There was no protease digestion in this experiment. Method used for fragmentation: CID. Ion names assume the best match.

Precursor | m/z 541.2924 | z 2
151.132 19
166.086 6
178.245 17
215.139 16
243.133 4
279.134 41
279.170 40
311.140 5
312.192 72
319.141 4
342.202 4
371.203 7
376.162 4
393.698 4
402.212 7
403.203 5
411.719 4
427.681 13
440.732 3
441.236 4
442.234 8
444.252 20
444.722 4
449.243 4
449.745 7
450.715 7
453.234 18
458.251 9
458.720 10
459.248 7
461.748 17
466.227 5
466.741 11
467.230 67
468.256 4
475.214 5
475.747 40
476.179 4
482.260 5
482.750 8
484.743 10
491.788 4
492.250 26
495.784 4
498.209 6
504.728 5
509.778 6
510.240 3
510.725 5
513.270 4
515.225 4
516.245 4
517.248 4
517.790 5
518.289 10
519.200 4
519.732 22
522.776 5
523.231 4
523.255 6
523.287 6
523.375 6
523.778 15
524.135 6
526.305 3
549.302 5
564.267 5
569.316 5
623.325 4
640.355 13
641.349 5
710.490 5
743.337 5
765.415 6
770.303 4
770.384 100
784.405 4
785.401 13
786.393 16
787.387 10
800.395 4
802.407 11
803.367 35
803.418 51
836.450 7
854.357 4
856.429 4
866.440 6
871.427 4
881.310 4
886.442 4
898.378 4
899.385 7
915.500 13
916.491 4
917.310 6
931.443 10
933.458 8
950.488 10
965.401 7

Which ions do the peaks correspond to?
ion	m/z
y2	279.17
y3	442.23
y4	513.27
b5	569.32
b6	640.36
b7	803.42
b7++	402.21
b8	950.49
b8++	475.75
b6-NH3	623.33
b7-H2O	785.40
b7-NH3	786.39
b7-NH3++	393.70
b8-NH3	933.46
b8-H2O++	466.74
b8-NH3++	467.23

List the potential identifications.
QRVANAYFL
Match confidence: high, 99%

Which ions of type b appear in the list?
b5, b6, b7 and b8.

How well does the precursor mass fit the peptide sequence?
Using the theoretical m/z of 541.2931, one obtains an error of -1.3 ppm.

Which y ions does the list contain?
y2, y3 and y4.